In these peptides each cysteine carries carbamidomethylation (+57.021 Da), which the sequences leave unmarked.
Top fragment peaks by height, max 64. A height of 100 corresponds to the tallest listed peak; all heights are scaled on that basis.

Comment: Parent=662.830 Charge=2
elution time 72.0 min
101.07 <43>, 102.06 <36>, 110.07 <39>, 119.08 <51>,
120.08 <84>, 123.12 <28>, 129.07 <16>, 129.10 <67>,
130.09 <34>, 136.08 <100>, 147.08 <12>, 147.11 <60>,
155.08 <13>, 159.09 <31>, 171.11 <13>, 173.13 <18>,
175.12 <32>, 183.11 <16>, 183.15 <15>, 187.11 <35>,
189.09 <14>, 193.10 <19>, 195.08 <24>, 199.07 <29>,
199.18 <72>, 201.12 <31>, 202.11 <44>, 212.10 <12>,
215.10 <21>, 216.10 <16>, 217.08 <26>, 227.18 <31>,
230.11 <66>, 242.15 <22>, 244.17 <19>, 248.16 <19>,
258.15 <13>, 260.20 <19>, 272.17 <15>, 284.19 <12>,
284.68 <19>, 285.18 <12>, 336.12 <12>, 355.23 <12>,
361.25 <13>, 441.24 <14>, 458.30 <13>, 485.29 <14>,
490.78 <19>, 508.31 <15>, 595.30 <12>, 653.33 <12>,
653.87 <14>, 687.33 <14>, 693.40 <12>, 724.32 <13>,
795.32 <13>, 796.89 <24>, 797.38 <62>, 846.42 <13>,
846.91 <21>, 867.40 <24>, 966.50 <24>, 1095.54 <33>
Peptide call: TQESWNAFLTK, near certain
Monoisotopic mass: 1323.6459 Da
Intensity explained: 32%
Bonds covered: 7 of 10
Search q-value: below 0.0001
From protein: Trafficking protein particle complex subunit 10 (Trappc10, Q3TLI0)
Protein positions: 175-185
Species: Mus musculus
Residues the ladder does not order: T1-Q2, S4-W5, N6-A7
Annotation: 101.07 is Q immonium, 102.06 is E immonium, 120.08 is F immonium, 129.10 is y1-H2O, 130.09 is y1-NH3, 147.11 is y1, 159.09 is W immonium, 212.10 is b2-H2O, 230.11 is b2, 248.16 is y2, 361.25 is y3, 508.31 is y4, 693.40 is y6, 966.50 is y8, 1095.54 is y9

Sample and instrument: Sample: Mus musculus. Experimental condition: strain: C57BL/6; material: jejunum enterocytes. The sample was digested using trypsin. Acquired with HCD fragmentation.